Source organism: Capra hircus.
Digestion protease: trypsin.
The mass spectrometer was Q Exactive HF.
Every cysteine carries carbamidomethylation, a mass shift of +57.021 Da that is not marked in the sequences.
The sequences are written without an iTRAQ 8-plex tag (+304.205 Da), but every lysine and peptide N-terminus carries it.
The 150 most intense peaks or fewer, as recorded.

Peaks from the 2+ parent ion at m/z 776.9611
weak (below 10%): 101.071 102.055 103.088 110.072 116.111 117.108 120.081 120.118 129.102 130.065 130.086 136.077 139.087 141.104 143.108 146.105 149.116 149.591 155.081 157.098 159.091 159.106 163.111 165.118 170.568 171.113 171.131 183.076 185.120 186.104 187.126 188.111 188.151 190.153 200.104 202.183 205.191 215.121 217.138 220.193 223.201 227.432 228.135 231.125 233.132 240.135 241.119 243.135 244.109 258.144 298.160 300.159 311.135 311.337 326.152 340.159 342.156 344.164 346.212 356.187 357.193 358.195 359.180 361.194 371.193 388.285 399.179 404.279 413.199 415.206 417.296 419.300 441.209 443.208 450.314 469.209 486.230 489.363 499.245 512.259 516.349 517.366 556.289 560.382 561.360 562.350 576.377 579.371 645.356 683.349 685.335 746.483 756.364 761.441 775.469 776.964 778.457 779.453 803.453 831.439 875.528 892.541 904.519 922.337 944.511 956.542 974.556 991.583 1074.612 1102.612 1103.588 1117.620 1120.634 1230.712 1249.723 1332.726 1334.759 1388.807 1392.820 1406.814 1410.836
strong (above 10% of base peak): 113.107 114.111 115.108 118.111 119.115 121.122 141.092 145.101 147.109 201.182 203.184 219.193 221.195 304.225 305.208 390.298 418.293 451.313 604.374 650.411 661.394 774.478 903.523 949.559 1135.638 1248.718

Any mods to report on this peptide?
No, none to report.

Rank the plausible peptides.
1. LWGLEAQK: 0.99

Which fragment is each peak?
451.313 [y1+ +K], 579.371 [y2+ +Q], 650.411 [y3+ +A], 779.453 [y4+ +E], 892.541 [y5+ +L], 949.559 [y6+ +G], 1135.638 [y7+ +W], 418.293 [b1+ +L], 604.374 [b2+ +W], 661.394 [b3+ +G], 774.478 [b4+ +L], 903.523 [b5+ +E], 974.556 [b6+ +A], 1102.612 [b7+ +Q], 561.360 [y2-H2O+], 562.350 [y2-NH3+], 761.441 [y4-H2O+], 1117.620 [y7-H2O+], 956.542 [b6-H2O+], 390.298 [a1+], 576.377 [a2+], 746.483 [a4+], 875.528 [a5+], 776.964 [parent++], 357.193 [int(WGL)], 371.193 [int(GLEA)], 486.230 [int(WGLE)], 101.071 [Imm-Q], 102.055 [Imm-E], 159.091 [Imm-W], 113.107 [reporter ion], 114.111 [reporter ion], 115.108 [reporter ion], 116.111 [reporter ion], 117.108 [reporter ion], 118.111 [reporter ion], 119.115 [reporter ion], 120.118 [reporter ion], 121.122 [reporter ion], 358.195 [int(WGL) isotope], 419.300 [b1+ isotope], 904.519 [b5+ isotope]

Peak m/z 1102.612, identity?
mz=1102.612; ion=b7+; description=the first 7 residues (LWGLEAQ), charge 1+

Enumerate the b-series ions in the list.
b1, b2, b3, b4, b5, b6 and b7.